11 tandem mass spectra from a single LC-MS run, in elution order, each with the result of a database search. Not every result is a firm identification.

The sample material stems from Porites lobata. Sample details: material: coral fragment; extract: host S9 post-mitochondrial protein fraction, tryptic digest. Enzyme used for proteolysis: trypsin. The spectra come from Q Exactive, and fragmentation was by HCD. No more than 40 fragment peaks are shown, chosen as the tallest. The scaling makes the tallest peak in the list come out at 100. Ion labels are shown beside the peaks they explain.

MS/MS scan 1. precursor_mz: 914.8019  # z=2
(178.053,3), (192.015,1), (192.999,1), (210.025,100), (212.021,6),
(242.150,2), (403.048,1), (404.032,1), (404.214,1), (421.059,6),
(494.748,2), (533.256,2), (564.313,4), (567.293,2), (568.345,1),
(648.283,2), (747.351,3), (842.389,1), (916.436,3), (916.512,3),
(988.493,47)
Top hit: unassigned

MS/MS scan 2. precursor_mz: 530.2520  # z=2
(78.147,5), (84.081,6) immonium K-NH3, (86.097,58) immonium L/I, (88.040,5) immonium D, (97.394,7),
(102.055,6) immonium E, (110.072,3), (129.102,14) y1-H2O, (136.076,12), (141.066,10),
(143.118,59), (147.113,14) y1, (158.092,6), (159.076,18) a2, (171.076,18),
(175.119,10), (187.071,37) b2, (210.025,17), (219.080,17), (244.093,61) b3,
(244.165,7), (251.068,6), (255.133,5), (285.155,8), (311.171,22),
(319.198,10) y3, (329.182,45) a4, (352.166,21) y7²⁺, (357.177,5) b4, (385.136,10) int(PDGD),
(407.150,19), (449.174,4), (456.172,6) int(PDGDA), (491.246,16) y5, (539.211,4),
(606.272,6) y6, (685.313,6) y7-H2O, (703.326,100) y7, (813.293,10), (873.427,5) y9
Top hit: GEGIPDGDATK (confidence 99%)
Molecular formula: C43H70N12O19
Cleavages seen: 7 of 10

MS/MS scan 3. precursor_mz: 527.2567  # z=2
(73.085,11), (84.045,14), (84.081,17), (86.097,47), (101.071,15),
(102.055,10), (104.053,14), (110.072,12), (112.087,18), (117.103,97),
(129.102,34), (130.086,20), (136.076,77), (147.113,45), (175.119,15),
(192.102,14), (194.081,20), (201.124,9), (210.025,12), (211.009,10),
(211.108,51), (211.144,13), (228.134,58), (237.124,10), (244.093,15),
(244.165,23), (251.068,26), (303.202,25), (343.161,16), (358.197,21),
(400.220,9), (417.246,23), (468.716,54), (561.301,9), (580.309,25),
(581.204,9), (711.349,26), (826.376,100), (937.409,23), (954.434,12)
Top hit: none found

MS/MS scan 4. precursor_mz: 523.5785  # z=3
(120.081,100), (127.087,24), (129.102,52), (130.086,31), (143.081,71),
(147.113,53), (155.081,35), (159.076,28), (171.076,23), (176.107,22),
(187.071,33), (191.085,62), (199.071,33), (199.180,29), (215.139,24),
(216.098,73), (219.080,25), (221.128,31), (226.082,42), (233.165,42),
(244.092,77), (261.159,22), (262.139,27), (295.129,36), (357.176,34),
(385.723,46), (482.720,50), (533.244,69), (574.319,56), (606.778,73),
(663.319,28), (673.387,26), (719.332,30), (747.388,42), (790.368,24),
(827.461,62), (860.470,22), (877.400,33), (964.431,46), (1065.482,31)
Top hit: not identified

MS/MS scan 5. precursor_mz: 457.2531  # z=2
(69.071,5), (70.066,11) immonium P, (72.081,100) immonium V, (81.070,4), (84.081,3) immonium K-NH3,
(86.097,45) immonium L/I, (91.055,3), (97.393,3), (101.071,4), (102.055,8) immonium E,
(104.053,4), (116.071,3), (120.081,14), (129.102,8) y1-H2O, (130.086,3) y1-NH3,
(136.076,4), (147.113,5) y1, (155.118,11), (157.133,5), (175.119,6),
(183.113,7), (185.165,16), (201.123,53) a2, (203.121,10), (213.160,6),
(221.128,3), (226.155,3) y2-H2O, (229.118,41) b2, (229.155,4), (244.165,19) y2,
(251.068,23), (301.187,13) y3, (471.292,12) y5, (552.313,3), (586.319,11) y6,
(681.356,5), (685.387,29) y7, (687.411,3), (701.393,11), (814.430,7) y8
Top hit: VEVDGLGPK (confidence 98%)
Molecular formula: C40H68N10O14
Cleavages seen: 7 of 8

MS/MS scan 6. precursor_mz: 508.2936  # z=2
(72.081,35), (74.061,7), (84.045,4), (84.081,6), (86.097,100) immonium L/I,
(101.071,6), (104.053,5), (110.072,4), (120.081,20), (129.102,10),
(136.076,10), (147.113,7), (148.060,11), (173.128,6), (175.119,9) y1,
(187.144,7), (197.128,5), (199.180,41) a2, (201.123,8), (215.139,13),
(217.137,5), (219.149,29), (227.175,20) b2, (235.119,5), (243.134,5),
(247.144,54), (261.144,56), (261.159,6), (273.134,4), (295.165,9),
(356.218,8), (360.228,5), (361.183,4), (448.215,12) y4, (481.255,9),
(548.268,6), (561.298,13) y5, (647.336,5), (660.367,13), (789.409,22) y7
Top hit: LIDLLDSAR (confidence 75%)

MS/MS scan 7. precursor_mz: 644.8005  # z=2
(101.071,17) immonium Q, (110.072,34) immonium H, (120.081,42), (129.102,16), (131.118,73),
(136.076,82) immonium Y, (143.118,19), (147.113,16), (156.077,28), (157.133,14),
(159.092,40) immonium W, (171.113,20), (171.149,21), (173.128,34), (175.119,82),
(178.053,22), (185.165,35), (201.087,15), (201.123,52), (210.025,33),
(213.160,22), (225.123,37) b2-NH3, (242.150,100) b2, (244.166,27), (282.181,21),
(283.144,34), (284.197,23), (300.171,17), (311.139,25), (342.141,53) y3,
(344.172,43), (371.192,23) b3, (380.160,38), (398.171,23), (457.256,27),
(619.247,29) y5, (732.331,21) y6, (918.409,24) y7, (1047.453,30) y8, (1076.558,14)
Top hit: LQEWLNYHGE (confidence 85%)
Molecular formula: C59H81N15O18
Cleavages seen: 5 of 9

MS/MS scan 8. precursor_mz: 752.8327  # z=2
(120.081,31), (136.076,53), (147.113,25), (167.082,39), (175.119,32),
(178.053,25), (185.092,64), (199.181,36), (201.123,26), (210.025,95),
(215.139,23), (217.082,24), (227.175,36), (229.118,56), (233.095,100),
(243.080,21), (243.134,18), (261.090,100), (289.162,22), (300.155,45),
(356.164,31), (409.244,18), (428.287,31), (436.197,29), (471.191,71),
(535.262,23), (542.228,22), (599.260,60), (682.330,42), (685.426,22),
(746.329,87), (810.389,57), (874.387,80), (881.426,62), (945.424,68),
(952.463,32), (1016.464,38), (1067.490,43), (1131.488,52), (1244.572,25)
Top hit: unknown

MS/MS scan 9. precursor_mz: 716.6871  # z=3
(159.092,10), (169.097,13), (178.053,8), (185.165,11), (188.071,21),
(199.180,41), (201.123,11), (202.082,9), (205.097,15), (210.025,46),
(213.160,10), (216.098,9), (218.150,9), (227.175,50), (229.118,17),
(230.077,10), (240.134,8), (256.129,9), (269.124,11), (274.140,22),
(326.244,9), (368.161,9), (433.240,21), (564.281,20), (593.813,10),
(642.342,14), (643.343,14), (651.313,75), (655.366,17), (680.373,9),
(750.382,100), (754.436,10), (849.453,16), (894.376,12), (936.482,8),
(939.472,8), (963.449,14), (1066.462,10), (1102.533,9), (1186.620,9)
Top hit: none found

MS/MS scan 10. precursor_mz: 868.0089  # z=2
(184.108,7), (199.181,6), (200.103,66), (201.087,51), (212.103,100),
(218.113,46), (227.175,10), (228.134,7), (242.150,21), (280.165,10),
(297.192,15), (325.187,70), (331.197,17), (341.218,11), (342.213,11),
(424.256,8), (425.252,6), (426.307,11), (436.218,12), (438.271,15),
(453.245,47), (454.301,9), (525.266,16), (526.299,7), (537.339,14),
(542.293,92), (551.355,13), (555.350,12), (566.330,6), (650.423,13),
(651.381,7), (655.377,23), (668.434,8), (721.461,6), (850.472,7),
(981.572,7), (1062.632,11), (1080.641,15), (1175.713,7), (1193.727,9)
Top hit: unidentified

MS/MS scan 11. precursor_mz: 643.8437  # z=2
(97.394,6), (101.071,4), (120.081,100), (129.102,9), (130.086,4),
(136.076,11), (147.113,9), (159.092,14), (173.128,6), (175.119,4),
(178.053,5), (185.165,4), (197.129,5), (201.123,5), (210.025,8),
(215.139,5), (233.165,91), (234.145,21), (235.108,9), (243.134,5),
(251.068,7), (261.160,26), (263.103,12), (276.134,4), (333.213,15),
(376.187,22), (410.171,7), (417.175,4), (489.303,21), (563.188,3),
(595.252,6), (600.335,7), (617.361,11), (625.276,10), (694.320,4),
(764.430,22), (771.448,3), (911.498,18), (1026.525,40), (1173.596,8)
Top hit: no confident match